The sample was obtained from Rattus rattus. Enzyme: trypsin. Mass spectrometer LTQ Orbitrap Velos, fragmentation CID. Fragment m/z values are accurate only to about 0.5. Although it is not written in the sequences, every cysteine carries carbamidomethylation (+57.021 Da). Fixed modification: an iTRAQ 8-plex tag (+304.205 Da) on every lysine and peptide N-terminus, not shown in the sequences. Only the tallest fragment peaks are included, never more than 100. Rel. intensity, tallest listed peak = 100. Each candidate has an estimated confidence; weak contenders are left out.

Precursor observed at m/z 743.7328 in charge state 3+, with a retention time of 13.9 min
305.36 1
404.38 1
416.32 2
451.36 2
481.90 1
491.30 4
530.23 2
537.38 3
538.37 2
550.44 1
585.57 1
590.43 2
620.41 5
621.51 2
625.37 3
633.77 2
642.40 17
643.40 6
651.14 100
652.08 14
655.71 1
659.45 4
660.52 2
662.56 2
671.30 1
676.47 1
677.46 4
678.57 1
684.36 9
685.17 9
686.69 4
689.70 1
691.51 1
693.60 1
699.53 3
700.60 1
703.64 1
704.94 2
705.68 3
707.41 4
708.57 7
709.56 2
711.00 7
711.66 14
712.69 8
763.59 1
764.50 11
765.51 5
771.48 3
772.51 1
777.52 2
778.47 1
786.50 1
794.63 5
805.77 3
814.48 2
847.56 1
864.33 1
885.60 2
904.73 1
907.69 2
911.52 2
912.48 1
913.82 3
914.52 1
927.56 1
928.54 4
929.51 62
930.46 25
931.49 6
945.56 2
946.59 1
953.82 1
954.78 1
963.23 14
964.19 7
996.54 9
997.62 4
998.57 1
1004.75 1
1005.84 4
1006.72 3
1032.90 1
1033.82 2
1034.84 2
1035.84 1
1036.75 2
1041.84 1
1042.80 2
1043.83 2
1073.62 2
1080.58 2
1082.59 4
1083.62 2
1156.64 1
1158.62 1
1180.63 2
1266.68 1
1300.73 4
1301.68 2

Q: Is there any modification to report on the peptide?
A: No, none to report.

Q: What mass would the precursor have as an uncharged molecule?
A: Evaluating 3 × (m/z − 1.00728) gives 2228.177 Da.

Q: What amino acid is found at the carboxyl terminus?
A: Arginine, written R.

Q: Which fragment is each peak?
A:
416.32  y3
642.40  y5
771.48  y6
1300.73  y8
651.14  y8^2
708.57  y9^2
805.77  y11^2
491.30  b2
620.41  b3
677.46  b4
814.48  b5
929.51  b6
794.63  b9^2
625.37  y5-NH3
659.45  b4-H2O
911.52  b6-H2O
621.51  b3 iso1
643.40  y5 iso1
660.52  b4-H2O iso1
678.57  b4 iso1
772.51  y6 iso1
912.48  b6-H2O iso1
930.46  b6 iso1
1301.68  y8 iso1

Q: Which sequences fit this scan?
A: GEEGHDPKEPEQLR
Estimated confidence: 90%
Could also be: none found

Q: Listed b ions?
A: b2, b3, b4, b5, b6 and b9.

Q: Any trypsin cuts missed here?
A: Yes, 1; the enzyme did not cut after K8.